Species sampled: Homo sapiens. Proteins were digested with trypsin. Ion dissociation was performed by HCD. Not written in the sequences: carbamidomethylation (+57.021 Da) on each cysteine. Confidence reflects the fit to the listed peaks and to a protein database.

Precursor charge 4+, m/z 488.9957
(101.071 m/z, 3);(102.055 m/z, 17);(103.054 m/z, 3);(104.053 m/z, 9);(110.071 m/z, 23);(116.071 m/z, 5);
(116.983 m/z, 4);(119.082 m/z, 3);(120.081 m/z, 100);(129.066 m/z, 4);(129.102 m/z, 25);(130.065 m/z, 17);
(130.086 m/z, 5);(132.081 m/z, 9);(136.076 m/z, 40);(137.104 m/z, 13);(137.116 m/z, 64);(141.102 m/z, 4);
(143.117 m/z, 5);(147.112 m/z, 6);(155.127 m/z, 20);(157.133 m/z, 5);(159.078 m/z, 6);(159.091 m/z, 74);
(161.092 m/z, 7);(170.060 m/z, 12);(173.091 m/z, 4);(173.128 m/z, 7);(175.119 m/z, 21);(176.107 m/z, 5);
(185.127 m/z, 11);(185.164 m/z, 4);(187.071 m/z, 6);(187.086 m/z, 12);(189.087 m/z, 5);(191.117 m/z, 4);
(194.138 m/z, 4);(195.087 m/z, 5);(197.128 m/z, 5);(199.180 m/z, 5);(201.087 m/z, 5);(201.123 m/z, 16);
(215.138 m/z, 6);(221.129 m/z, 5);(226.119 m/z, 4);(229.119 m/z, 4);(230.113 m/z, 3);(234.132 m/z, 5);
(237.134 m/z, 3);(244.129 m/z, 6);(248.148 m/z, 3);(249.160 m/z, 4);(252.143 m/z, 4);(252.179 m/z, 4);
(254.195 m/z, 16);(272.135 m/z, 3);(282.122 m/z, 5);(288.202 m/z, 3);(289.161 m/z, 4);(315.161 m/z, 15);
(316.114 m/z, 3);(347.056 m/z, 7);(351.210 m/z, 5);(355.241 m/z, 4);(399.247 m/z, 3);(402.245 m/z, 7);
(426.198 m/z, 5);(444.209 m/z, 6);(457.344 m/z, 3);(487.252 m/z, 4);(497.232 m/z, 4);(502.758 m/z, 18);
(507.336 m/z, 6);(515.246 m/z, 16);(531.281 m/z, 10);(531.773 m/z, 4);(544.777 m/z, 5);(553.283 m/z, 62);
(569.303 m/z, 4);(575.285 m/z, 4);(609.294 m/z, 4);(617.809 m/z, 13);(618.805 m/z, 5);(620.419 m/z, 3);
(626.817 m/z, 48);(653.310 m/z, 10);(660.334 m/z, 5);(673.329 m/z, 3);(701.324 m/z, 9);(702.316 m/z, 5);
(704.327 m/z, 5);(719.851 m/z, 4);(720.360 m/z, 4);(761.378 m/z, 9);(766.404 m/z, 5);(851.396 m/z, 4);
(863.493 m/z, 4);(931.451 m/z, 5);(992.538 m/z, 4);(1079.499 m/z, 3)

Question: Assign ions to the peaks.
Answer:
mz,ion
102.055,E immonium
120.081,F immonium
159.078,internal DA-CO
159.091,W immonium
161.092,internal TS-CO
173.091,internal AE-CO
175.119,y1
187.071,internal DA
189.087,internal TS
201.087,internal AE
226.119,b2-H2O
244.129,b2
272.135,y2-NH3
289.161,y2
316.114,internal DAE
402.245,y3
426.198,b4-H2O
444.209,b4
487.252,a5
497.232,b5-H2O
502.758,y8++
515.246,b5
553.283,y9++
617.809,y10-H2O++
626.817,y10++
660.334,y5
673.329,a6
701.324,b6
719.851,y11++
761.378,y6

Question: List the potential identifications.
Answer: KDAEAWFTSRTEELNR
Conf.: very strong
Not ruled out: none found

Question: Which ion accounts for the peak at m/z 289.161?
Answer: m/z 289.161 = y2; the last 2 residues (NR), charge 1+.

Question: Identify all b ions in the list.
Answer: b2, b4, b5 and b6.

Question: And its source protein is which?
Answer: Keratin, type I cytoskeletal 19 (KRT19, P08727), residues 265 to 280.

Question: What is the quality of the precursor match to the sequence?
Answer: The calculated m/z equals 488.9920; accordingly, the error equals +7.6 ppm.